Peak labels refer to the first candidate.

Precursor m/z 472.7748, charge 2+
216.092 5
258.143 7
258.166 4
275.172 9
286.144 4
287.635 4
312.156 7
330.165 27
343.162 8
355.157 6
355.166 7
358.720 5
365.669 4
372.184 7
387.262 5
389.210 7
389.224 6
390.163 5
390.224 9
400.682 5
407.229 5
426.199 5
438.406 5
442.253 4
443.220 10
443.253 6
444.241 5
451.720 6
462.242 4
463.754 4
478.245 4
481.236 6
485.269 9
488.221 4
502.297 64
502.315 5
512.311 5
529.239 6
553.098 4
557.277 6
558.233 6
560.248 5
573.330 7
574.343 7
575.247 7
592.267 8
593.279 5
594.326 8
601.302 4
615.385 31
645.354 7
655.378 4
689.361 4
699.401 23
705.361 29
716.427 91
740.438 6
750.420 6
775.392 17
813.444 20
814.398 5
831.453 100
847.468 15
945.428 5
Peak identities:
ion	m/z
y2 +QK	275.172
y3 +N	389.210
y4 +L	502.297
y5 +I	615.385
y6 +T	716.427
y6^2	358.720
y7 +D	831.453
b3 +IDT	330.165
b4 +I	443.253
y2-17	258.143
y3-17	372.184
y4-17	485.269
y6-17	699.401
y7-18	813.444
y7-18^2	407.229
b3-18	312.156
Rank 1: IDTILNQK
How sure: firm
Molecular formula: C41H73N11O14 | Error: +1.3 ppm | Bonds covered: 6 of 7 | From protein: ATP synthase subunit alpha (atpA, B8H5I2) | Protein positions: 181-188 | Cleavage: one end was not made by the enzyme | Residues the ladder does not order: Q7-K8

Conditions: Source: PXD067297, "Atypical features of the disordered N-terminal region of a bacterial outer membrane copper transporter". Sample source (organism): Caulobacter vibrioides NA1000. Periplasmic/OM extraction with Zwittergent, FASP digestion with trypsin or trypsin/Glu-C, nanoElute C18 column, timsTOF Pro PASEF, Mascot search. The sample: strain: NA1000; medium: PYE. The peptides come from proteins digested with trypsin. MS instrument: timsTOF Pro.